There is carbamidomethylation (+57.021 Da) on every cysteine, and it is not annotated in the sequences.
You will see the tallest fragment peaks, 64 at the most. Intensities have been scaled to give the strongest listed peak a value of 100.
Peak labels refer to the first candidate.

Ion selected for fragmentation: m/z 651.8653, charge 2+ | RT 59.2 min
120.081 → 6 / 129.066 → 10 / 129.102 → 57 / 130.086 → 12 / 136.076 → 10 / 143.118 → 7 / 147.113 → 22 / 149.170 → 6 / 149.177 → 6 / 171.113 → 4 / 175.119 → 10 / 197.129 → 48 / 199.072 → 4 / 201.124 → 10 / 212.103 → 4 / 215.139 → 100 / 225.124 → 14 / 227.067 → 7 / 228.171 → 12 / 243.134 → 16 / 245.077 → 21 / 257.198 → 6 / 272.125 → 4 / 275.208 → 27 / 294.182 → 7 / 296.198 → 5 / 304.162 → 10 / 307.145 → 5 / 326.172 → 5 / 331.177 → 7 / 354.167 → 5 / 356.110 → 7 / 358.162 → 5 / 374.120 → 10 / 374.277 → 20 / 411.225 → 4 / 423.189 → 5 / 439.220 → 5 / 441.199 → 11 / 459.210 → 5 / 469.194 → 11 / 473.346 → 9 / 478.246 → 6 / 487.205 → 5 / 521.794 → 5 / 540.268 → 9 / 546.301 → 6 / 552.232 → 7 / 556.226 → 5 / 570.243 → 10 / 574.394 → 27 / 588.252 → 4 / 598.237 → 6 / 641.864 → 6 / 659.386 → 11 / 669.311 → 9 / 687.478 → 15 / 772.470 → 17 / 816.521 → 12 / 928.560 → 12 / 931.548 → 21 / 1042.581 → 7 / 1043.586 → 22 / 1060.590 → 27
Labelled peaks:
129.102: y(1)-H2O
130.086: y(1)-NH3
147.113: y(1)
201.124: int TV
215.139: a(2)
225.124: b(2)-H2O
227.067: int ED-H2O
228.171: int VK
243.134: b(2)
245.077: int ED
257.198: y(2)-H2O
275.208: y(2)
354.167: b(3)-H2O
356.110: int EDE-H2O
358.162: int IED
374.120: int EDE
374.277: y(3)
459.210: a(4)
469.194: b(4)-H2O
473.346: y(4)
487.205: b(4)
521.794: y(9)-H2O++
574.394: y(5)
598.237: b(5)-H2O
687.478: y(6)
816.521: y(7)
931.548: y(8)
1042.581: y(9)-H2O
1060.590: y(9)
Candidates, best first: {"EIEDEITVVKK": "very likely"}
Modified residues: none
Chemical formula: C57H99N13O21
Bonds covered: 9 of 10
Protein match: Peptidase, M23 family (HMPREF0397_1428, D5RDZ3)
Taxon: Fusobacterium nucleatum
Residues the ladder does not order: E1-I2

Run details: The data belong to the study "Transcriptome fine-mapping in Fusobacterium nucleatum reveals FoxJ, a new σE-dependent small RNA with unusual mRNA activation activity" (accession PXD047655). The biological source of the sample is Fusobacterium nucleatum subsp. nucleatum ATCC 23726. The sample: strain: ATCC 23726; material: cells; genome: NZ_CP028109.1. Digestion enzyme: trypsin. Fragmentation: HCD; instrument: Orbitrap Fusion.